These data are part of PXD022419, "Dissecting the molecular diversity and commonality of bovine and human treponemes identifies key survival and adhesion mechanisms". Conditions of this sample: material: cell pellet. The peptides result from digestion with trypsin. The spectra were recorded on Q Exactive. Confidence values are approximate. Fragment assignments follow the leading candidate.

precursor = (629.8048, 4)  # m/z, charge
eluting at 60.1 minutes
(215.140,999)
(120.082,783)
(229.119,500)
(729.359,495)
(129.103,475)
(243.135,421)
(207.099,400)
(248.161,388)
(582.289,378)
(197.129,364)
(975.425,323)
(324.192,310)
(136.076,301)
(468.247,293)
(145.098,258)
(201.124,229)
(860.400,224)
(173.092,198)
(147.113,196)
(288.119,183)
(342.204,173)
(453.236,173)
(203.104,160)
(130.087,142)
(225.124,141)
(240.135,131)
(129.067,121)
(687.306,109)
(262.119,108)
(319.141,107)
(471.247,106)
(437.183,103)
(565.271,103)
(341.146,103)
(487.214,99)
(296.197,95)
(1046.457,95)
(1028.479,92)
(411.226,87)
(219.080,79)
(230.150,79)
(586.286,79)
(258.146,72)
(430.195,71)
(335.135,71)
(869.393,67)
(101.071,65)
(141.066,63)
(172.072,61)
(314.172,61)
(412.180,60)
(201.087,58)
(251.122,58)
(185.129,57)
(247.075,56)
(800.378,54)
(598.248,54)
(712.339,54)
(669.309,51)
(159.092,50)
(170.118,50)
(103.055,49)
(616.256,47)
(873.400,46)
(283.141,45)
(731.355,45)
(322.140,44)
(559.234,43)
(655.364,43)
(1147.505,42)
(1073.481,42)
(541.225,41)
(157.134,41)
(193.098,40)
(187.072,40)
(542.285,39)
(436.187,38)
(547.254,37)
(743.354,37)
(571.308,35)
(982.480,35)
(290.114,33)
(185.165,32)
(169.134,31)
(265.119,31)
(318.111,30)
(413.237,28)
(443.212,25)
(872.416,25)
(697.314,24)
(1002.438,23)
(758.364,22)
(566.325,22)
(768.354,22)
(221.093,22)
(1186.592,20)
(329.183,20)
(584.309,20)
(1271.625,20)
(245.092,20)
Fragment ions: 147.113 -> y1, 248.161 -> y2, 411.226 -> y3, 468.247 -> y4, 582.289 -> y5, 729.359 -> y6, 860.400 -> y7, 975.425 -> y8, 1046.457 -> y9, 1147.505 -> y10, 243.135 -> b2, 342.204 -> b3, 471.247 -> b4, 655.364 -> b6, 129.103 -> y1-H2O, 130.087 -> y1-NH3, 230.150 -> y2-H2O, 712.339 -> y6-NH3, 225.124 -> b2-H2O, 324.192 -> b3-H2O, 453.236 -> b4-H2O, 566.325 -> b5-H2O, 215.140 -> a2, 145.098 -> internal-TA-CO, 157.134 -> internal-LA-CO, 172.072 -> internal-NG, 173.092 -> internal-TA, 185.129 -> internal-LA, 187.072 -> internal-EG, 193.098 -> internal-GY-CO, 201.087 -> internal-AE, 201.124 -> internal-VT, 219.080 -> internal-DM-CO, 221.093 -> internal-GY, 229.119 -> internal-VE, 240.135 -> internal-EK-H2O, 247.075 -> internal-DM, 258.146 -> internal-EK, 262.119 -> internal-FN, 265.119 -> internal-YT, 288.119 -> internal-TAD, 314.172 -> internal-ELA, 318.111 -> internal-ADM, 319.141 -> internal-FNG, 322.140 -> internal-GYT, 329.183 -> internal-AEK, 335.135 -> internal-NGY, 413.237 -> internal-VELA, 430.195 -> internal-KEGD, 436.187 -> internal-NGYT, 443.212 -> internal-ELAE, 120.082 -> imm F, 136.076 -> imm Y
Assignment: EIVELAEKEGDGVTADMFNGYTK
Certainty: 99%
Modified residues: none
Chemical formula: C109H170N26O40S
Calculated mass: 2515.1788 Da
Precursor error: +4.5 ppm
Bond coverage: 14 of 22
Source protein: Ferritin/DPS domain-containing protein (HMPREF9195_00594, A0AA87NTL7)
Residues: 110-132
Precursor neutral mass: 2515.190 Da